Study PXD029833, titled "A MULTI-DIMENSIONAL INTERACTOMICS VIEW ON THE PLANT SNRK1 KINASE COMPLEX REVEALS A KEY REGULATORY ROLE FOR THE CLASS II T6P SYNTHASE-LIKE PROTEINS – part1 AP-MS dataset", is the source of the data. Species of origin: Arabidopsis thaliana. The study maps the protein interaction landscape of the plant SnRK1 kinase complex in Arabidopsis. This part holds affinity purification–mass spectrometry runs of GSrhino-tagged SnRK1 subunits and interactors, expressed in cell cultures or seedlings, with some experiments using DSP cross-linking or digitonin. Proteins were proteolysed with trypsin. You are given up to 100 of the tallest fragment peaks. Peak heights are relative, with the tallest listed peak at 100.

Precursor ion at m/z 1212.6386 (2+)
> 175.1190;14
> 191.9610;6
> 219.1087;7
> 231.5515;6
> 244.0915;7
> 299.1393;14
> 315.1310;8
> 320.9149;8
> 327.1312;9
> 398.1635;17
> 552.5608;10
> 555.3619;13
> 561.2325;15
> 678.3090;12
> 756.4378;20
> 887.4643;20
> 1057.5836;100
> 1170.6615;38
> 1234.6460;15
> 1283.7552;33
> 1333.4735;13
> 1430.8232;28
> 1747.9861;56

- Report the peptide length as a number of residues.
  The peptide is 22 residues long.

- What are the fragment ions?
  175.1190 [y1], 555.3619 [y5], 756.4378 [y7], 1057.5836 [y10], 1170.6615 [y11], 1283.7552 [y12], 1430.8232 [y13], 244.0915 [b2], 315.1310 [b3], 678.3090 [b6], 398.1635 [b4-H2O], 561.2325 [b5-H2O]

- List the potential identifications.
  1) DQATYVSTQFLIGLMSNPALVR, 99%

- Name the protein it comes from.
  110 kDa U5 small nuclear ribonucleoprotein component CLO (CLO, Q9LNC5), residues 118 to 139 (other genes whose proteins hold it: 4).

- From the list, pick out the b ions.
  b2, b3 and b6.

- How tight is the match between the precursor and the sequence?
  Calculation gives m/z 1212.6332, hence an error of +4.4 ppm.

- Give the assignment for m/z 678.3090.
  Peak at m/z 678.3090, assigned b6: the first 6 residues (DQATYV), charge 1+.